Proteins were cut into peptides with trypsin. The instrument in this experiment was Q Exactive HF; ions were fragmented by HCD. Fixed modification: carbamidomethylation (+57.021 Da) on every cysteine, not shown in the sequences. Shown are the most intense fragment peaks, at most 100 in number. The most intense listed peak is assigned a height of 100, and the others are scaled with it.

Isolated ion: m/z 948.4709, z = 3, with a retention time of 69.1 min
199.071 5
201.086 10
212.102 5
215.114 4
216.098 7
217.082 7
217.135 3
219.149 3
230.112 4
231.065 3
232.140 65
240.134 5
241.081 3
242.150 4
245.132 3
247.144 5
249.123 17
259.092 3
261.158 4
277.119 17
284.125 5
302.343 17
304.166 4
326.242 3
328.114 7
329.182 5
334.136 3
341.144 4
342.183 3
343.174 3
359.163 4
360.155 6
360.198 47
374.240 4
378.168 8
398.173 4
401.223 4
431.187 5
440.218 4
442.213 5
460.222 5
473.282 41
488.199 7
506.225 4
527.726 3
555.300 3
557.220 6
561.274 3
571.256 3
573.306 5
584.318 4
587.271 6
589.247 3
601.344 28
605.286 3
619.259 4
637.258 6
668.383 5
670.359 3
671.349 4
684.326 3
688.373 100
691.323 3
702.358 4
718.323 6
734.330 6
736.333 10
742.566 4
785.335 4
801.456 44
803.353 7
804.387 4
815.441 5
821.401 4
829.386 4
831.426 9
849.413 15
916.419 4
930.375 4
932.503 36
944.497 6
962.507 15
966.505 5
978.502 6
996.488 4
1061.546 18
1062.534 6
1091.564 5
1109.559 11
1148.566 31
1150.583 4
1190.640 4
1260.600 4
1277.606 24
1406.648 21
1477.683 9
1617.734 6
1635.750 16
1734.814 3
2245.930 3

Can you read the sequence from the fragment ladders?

Precursor record: m/z 948.4709 | charge 3+ | neutral mass 2842.391 Da.

Reading the y ions from the C-terminus, with water plus a proton (19.018) as the start:
y2 232.140: +213.122 = a gap (could be G + R, or N + V, in either order)
y3 360.198: +128.058 = Q
y4 473.282: +113.084 = L/I
y5 601.344: +128.062 = Q
y6 688.373: +87.029 = S
y7 801.456: +113.083 = L/I
y8 932.503: +131.047 = M
y9 1061.546: +129.043 = E
y10 1148.566: +87.020 = S
y11 1277.606: +129.040 = E
y12 1406.648: +129.042 = E
y13 1477.683: +71.035 = A
y15 1635.750: +158.067 = a gap (could be A + S, or G + T, in either order)
y16 1734.814: +99.064 = V
Last y ion to MH+: 1108.58 = a gap that this step does not resolve

In the b series, reading runs from the N-terminus and begins at a proton (1.007):
b2 277.119: +276.112 = a gap (could be E + F, in either order)
b3 378.168: +101.049 = T
b? 506.225: +128.057 = a gap (could be Q, or A + G, in either order)
b? 637.258: +131.033 = M
b? 736.333: +99.075 = V
b? 849.413: +113.080 = L/I
b? 962.507: +113.094 = L/I
b? 1109.559: +147.052 = F

What the steps support is {276.112}T{128.057}MVLLFV{158.067}AEESEMLSQLQ{213.122}; they leave the rest open. L stands for leucine or isoleucine, which have the same mass.

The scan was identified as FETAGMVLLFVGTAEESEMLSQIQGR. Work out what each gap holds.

276.112 Da is FE, whose residues add up to 276.111.
128.057 Da is AG, whose residues add up to 128.059.
158.067 Da is GT, whose residues add up to 158.069.
213.122 Da is GR, whose residues add up to 213.123.
Whole peptide: calculated 2842.388 Da, measured 2842.391.

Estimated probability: 99%
Assigned peaks: 232.140 = y2 | 360.198 = y3 | 473.282 = y4 | 601.344 = y5 | 688.373 = y6 | 801.456 = y7 | 932.503 = y8 | 1061.546 = y9 | 1148.566 = y10 | 1277.606 = y11 | 1406.648 = y12 | 1477.683 = y13 | 1635.750 = y15 | 1734.814 = y16 | 277.119 = b2 | 378.168 = b3 | 506.225 = b5 | 637.258 = b6 | 736.333 = b7 | 849.413 = b8 | 962.507 = b9 | 1109.559 = b10 | 215.114 = y2-NH3 | 343.174 = y3-NH3 | 584.318 = y5-NH3 | 670.359 = y6-H2O | 671.349 = y6-NH3 | 1260.600 = y11-NH3 | 1617.734 = y15-H2O | 360.155 = b3-H2O | 431.187 = b4-H2O | 619.259 = b6-H2O | 718.323 = b7-H2O | 944.497 = b9-H2O | 1091.564 = b10-H2O | 1190.640 = b11-H2O | 249.123 = a2 | 199.071 = ES-H2O internal | 201.086 = AE internal | 212.102 = TAG-H2O internal | 216.098 = SQ internal | 217.082 = ES internal | 217.135 = ML-CO internal | 219.149 = FV-CO internal | 230.112 = TAG internal | 241.081 = EE-H2O internal | 242.150 = QI internal | 245.132 = ML internal | 247.144 = FV internal | 259.092 = EE internal | 261.158 = LF internal | 304.166 = FVG internal | 326.242 = VLL internal | 329.182 = LSQ internal | 374.240 = LLF internal | 401.223 = GMVL internal | 460.222 = MLSQ internal